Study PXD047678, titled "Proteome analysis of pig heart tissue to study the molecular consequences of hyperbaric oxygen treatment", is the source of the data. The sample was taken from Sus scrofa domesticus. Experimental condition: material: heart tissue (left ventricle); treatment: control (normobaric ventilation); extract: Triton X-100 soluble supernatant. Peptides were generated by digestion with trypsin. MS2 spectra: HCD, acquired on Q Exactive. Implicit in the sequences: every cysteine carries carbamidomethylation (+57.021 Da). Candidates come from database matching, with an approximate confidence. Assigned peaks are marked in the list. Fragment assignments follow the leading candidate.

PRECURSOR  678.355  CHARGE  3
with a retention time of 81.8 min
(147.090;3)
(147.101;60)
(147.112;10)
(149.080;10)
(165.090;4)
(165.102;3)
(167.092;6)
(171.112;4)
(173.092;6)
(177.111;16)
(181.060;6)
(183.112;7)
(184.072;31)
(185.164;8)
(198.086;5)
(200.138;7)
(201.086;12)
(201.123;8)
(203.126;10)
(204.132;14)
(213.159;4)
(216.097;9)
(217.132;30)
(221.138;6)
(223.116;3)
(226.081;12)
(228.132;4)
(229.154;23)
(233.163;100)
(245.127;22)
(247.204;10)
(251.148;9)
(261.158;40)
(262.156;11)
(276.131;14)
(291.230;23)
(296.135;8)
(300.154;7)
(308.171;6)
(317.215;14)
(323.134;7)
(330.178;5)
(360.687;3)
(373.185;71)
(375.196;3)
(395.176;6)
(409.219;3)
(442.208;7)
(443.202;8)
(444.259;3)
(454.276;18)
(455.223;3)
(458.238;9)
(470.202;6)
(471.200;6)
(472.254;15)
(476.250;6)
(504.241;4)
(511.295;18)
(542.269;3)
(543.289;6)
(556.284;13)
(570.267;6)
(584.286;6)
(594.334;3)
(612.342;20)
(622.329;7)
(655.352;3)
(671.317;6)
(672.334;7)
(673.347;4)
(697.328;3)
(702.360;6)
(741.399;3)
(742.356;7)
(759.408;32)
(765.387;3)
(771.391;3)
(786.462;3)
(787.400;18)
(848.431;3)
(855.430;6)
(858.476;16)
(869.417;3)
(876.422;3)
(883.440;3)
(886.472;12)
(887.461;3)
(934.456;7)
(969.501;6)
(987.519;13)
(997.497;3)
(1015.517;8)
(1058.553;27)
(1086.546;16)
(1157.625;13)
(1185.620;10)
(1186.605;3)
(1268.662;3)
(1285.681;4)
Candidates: no confident match
Precursor neutral mass: 2032.043 Da